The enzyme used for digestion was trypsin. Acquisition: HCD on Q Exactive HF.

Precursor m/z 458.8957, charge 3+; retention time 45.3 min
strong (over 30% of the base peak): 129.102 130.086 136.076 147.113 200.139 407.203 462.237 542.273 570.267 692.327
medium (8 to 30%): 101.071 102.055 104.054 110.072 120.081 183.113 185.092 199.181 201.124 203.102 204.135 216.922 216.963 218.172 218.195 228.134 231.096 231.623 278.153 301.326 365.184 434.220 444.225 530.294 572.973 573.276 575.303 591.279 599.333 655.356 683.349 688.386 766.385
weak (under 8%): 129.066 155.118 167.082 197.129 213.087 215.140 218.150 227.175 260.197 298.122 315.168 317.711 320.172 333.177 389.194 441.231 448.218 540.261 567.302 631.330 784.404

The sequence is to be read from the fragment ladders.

Converting the precursor at m/z 458.8957 (3+) to neutral mass gives 1373.665 Da.

Take water plus a proton (19.018) as the start and read the y series from the C-terminus:
y1 147.113: +128.095 = K
y2 278.153: +131.040 = M
y3 365.184: +87.031 = S
y4 462.237: +97.053 = P
y5 591.279: +129.042 = E
y6 692.327: +101.048 = T
MH+ exceeds the last y ion by 682.35, corresponding to a gap that this step does not resolve

b series, reading in from the N-terminus, initial value a proton (1.007):
b2 320.172: +319.165 = possibly R + Y (order not shown)
b3 407.203: +87.031 = S
b4 570.267: +163.064 = Y
b5 683.349: +113.082 = L/I
b6 784.404: +101.055 = T

These singly charged ions give only part of the sequence: [319.165 Da]SYLTEPSMK. L stands for leucine or isoleucine, which have the same mass.

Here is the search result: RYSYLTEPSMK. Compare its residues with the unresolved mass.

- RY: calculated 319.164, observed 319.165
Peptide mass: 1373.665 Da (calculated).

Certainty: very high, 99%
Fragment assignments:
  570.267 b4
  462.237 y4
  147.113 y1
  542.273 a4
  136.076 imm. Y
  129.102 y1-H2O
  130.086 y1-NH3
  692.327 y6
  407.203 b3
  683.349 b5
  365.184 y3
  766.385 b6-H2O
  655.356 a5
  185.092 PS internal
  278.153 y2
  102.055 imm. E
  444.225 y4-H2O
  231.623 y4++
  203.102 TE-CO internal
  231.096 TE internal
  591.279 y5
  104.054 imm. M
  197.129 LT-H2O internal
  320.172 b2
  333.177 b5-H2O++
  540.261 b9-H2O++
  215.140 LT internal
  448.218 b7-H2O++
  784.404 b6
  213.087 TE-H2O internal
  441.231 LTEP internal
  167.082 PS-H2O internal
  389.194 b3-H2O